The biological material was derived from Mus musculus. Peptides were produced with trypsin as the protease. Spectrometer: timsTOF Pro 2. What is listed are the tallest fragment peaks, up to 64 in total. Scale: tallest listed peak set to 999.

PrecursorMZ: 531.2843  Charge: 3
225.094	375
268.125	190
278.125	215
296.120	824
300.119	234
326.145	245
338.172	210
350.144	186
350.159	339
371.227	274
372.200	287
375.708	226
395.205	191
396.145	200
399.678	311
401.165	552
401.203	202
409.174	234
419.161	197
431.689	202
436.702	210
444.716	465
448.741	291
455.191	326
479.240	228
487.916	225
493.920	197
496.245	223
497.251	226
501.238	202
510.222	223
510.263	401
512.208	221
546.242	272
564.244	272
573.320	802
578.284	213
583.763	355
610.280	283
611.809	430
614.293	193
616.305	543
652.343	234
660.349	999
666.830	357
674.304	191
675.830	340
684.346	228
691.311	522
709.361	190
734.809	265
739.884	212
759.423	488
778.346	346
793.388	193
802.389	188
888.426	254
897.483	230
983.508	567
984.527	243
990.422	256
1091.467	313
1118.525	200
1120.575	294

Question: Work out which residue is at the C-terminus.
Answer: Lysine (K)

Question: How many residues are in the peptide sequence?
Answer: 14 residues.

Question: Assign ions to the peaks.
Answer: 573.320: y5, 660.349: y6 +S, 759.423: y7 +V, 448.741: y8 2+ +H, 983.508: y9 +S, 1120.575: y10 +H, 675.830: y12 2+ +ET, 739.884: y13 2+ +K, 371.227: b3 +LKE, 510.263: b9 2+, 616.305: b11 2+ +PD, 666.830: b12 2+ +T, 300.119: internal SPD, 326.145: internal THS, 401.165: internal SPDT, 496.245: internal KETH

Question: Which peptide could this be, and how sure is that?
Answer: LKETHSHVSPDTIK - 0.99

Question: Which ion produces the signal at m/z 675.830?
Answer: The annotation at m/z 675.830 is y12 2+, which stands for the last 12 residues (ETHSHVSPDTIK), charge 2+.

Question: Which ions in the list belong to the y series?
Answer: y5, y6, y7, y8, y9, y10, y12 and y13.

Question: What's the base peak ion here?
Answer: m/z 660.349, ion y6, the last 6 residues (SPDTIK), charge 1+.